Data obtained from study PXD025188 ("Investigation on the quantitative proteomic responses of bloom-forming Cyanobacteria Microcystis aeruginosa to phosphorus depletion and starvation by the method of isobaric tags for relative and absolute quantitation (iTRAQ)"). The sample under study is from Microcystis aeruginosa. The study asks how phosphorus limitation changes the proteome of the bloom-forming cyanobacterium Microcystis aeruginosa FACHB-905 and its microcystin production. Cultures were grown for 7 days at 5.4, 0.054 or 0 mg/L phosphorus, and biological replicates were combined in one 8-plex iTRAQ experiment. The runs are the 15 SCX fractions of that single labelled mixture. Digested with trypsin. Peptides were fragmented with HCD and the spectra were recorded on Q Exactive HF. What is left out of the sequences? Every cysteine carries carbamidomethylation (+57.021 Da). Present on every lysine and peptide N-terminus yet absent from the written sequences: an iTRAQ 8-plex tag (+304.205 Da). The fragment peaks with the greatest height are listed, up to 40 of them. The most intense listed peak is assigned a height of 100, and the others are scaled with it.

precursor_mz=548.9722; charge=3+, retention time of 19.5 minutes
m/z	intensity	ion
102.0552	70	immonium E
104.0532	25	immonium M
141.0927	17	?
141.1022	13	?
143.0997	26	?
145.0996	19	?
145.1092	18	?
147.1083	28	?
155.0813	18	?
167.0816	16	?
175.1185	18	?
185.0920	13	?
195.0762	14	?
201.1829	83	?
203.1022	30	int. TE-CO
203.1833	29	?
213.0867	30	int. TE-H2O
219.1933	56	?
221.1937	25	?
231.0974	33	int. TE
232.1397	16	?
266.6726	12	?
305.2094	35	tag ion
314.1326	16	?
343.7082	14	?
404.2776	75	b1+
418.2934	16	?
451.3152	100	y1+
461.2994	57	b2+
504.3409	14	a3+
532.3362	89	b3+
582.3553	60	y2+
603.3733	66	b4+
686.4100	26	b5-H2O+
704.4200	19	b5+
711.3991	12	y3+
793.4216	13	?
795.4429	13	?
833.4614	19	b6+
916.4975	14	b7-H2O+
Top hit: VGAATETEMK
Match confidence: 0.99
Calculated monoisotopic mass: 1643.9014 Da
Precursor mass error: -4.0 ppm
Share of listed intensity explained: 61%
Bond coverage: 9 of 9
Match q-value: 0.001
Protein match: Chaperonin GroEL (groEL1, B0JUI2)
Location: 379-388
Measured neutral mass: 1643.895 Da
Residues the ladder does not order: none